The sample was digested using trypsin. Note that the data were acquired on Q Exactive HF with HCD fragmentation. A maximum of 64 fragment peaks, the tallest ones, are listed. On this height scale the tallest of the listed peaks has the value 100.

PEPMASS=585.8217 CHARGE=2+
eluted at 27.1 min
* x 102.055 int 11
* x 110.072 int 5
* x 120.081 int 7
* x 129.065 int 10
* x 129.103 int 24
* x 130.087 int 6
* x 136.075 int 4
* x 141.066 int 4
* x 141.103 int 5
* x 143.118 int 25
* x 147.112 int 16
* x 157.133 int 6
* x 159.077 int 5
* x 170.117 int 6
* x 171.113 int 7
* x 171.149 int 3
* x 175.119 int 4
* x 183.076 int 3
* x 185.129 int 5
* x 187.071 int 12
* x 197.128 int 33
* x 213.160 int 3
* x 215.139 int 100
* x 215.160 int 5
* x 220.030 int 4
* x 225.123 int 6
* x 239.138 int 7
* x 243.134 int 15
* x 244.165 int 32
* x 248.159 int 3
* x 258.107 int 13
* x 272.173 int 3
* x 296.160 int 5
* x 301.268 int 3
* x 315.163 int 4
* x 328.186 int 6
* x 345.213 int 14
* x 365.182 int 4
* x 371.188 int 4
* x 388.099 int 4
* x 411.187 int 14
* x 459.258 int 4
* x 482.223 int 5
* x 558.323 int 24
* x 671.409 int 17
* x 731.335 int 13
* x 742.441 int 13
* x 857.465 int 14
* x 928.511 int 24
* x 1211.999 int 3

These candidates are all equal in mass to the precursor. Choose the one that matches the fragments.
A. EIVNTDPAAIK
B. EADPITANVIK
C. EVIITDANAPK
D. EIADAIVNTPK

Answer: D, EIADAIVNTPK.

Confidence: 99%
Fragment annotation: 102.055 a1 | 129.103 y1-H2O | 130.087 y1-NH3 | 147.112 y1 | 157.133 int. IA-CO | 159.077 int. AD-CO | 185.129 int. IA | 187.071 int. AD | 213.160 int. IV | 215.139 a2 | 225.123 b2-H2O | 243.134 b2 | 244.165 y2 | 258.107 int. ADA | 296.160 b3-H2O | 328.186 y3-NH3 | 345.213 y3 | 411.187 b4-H2O | 459.258 y4 | 482.223 b5-H2O | 558.323 y5 | 671.409 y6 | 742.441 y7 | 857.465 y8 | 928.511 y9